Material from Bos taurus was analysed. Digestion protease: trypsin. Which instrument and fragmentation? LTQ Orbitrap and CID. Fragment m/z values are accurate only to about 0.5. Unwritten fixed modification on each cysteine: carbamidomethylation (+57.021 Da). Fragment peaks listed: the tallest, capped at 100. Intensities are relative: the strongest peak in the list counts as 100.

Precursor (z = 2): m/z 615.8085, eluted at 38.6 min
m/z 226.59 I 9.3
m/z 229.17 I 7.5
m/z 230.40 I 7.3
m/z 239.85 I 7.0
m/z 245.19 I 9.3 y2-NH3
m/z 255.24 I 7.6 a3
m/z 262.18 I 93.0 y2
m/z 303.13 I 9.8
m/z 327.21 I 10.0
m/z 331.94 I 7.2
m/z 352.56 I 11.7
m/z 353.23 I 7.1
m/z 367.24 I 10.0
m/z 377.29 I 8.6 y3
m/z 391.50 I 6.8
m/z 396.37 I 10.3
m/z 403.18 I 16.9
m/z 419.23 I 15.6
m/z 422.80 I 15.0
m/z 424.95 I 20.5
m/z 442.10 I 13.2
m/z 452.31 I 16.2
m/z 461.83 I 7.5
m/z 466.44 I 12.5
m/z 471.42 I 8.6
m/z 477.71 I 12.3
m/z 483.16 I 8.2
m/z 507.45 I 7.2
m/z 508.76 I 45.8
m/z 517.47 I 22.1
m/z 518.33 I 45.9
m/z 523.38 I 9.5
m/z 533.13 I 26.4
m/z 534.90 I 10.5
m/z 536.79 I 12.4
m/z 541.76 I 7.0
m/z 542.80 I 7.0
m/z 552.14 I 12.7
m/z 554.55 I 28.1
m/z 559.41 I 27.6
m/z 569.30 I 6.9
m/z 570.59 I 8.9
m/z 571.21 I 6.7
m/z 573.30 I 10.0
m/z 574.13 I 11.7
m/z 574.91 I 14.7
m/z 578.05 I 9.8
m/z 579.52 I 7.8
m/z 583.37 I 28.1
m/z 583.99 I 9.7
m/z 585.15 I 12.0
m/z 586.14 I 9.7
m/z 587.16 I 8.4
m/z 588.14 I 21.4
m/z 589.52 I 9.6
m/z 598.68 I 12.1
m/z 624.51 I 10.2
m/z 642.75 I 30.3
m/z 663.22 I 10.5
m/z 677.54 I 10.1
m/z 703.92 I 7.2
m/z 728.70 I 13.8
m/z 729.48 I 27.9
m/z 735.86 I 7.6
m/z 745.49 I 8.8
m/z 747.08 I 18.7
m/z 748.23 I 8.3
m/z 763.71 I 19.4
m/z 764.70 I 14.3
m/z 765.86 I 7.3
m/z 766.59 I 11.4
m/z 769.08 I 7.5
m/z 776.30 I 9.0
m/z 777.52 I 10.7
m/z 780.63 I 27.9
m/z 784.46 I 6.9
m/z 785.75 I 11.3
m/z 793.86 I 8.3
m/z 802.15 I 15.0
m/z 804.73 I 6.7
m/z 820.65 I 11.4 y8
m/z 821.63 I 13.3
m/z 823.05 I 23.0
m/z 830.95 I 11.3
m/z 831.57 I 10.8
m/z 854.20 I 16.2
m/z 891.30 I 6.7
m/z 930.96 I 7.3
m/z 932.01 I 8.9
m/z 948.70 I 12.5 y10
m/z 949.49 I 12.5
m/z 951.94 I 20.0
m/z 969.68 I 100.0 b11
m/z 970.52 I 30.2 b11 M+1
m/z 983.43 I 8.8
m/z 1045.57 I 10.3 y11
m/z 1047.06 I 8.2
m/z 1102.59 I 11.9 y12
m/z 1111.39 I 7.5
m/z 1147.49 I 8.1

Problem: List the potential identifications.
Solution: KGPGAGSALDDSR
How sure: almost certain

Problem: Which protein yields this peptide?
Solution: AP-2 complex subunit alpha (AP2A1, A0A3Q1LVF9), residues 649 to 661; the same sequence is also encoded elsewhere (other genes: 1).

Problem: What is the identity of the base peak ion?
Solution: Ion: b11. m/z: 969.68. Corresponds to the first 11 residues (KGPGAGSALDD), charge 1+.

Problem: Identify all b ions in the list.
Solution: b11.

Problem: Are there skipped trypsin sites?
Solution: It contains 1, located after K1.